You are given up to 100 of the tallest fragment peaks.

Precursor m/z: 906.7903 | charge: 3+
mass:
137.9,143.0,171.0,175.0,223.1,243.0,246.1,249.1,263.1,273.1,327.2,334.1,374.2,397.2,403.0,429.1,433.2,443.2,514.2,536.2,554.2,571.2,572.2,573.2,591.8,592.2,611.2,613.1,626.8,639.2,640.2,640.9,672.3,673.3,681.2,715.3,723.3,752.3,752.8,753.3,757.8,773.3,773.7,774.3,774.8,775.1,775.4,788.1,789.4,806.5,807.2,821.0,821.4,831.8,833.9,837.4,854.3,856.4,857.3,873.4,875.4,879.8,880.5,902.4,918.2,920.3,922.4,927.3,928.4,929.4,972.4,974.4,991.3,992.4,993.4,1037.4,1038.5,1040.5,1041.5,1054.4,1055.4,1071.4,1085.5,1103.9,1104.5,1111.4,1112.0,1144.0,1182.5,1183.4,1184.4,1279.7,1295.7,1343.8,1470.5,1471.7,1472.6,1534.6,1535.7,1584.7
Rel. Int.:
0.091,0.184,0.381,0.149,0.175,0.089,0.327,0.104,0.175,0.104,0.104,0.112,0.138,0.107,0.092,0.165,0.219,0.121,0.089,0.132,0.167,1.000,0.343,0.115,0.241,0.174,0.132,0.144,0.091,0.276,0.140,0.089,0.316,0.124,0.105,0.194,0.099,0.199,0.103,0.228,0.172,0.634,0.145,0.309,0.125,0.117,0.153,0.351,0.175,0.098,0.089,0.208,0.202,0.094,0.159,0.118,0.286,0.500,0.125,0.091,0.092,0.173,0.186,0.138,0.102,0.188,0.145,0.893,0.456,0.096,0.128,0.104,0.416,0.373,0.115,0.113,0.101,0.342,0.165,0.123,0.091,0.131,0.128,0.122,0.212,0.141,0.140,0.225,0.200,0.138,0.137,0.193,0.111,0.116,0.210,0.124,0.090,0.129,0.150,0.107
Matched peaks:
175.0 y1
246.1 y2
571.2 y5
672.3 y6
773.3 y7
920.3 y8
991.3 y9
1104.5 y10
1534.6 y14
1144.0 y20²⁺
171.0 b2
433.2 b4
1071.4 b9
536.2 b9²⁺
554.2 y5-NH3
902.4 y8-H2O
974.4 y9-NH3
1054.4 b9-NH3
143.0 a2
572.2 y5 iso1
673.3 y6 iso1
1055.4 b9-NH3 iso1
1535.7 y14 iso1
Sequence: VAFDPLYQHISTNQIAM[+15.9949]TTPVEAR
Reliability: 99%
Alternative assignments: n/a
PTMs: oxidation on M17
Elemental formula: C120H188N32O38S
Precursor error: +0.3 ppm
Intensity explained: 31%
Protein: Uncharacterized protein (Tery_4459, Q10WC8)
Protein positions: 43-66
Protein's organism: Trichodesmium erythraeum
Measured neutral mass: 2717.349 Da
Order not shown by the fragments: V1-A2, F3-D4, P5-H9, S11-Q14, P20-E22

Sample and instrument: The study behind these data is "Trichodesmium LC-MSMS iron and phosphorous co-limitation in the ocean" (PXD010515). Biological source: Trichodesmium erythraeum IMS101. Experimental condition: strain: IMS101. The proteins were cleaved with trypsin. Measured on Orbitrap Fusion. The fragment scans are low resolution (about ±0.5 m/z).